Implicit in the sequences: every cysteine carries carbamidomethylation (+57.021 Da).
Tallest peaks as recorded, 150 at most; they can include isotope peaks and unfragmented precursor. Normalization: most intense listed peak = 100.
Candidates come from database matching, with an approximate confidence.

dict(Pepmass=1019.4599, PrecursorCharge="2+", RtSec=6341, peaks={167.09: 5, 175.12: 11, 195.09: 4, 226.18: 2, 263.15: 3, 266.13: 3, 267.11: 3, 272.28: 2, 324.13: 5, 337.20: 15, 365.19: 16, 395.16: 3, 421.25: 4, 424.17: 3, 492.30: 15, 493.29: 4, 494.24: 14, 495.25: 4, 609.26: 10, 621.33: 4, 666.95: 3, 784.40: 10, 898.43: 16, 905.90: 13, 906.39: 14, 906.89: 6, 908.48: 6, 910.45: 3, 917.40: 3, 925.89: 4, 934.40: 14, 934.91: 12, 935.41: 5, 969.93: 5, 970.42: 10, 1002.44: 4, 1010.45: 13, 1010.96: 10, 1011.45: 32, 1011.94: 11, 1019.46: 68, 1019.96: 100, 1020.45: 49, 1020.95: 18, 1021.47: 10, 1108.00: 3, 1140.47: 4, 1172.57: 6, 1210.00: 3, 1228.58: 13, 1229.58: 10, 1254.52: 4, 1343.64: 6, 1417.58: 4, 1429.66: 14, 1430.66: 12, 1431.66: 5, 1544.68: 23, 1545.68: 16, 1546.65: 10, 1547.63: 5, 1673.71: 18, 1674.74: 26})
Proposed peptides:
  VAGHEDSNGCINYEAFVR - 0.99
Precursor mass error: +2.1 ppm | Intensity explained: 70% | Bond coverage: 13 of 17
Peak annotations: [(175.12, "y(1) +R"), (421.25, "y(3) +FV"), (492.30, "y(4) +A"), (621.33, "y(5) +E"), (784.40, "y(6) +Y"), (898.43, "y(7) +N"), (1228.58, "y(10) +GCI"), (1429.66, "y(12) +SN"), (1544.68, "y(13) +D"), (1673.71, "y(14) +E"), (905.90, "y(15)^2 +H"), (934.40, "y(16)^2 +G"), (969.93, "y(17)^2 +A"), (365.19, "b(4)"), (494.24, "b(5) +E"), (609.26, "b(6) +D"), (1140.47, "b(11)"), (1254.52, "b(12) +N"), (1417.58, "b(13) +Y"), (925.89, "y(16)-17^2"), (337.20, "a(4)"), (1010.45, "p-18^2"), (1019.46, "p^2"), (167.09, "internal GH-28"), (195.09, "internal GH"), (266.13, "internal AGH"), (267.11, "internal HE"), (324.13, "internal GHE"), (395.16, "internal AGHE"), (906.39, "y(15)^2 M+1"), (906.89, "y(15)^2 M+2"), (934.91, "y(16)^2 M+1"), (935.41, "y(16)^2 M+2"), (1010.96, "p-18^2 M+1"), (1019.96, "p^2 M+1"), (1229.58, "y(10) M+1"), (1430.66, "y(12) M+1"), (1431.66, "y(12) M+2"), (1545.68, "y(13) M+1")]

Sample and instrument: The material is from Homo sapiens. The sample: material: peripheral blood mononuclear cell nuclear extract; treatment: none (nuclear proteome); extract: nuclear extract, FASP digest; method: label-free, SAX fractionation; fraction: SAX pH 5. The method of fragmentation was HCD.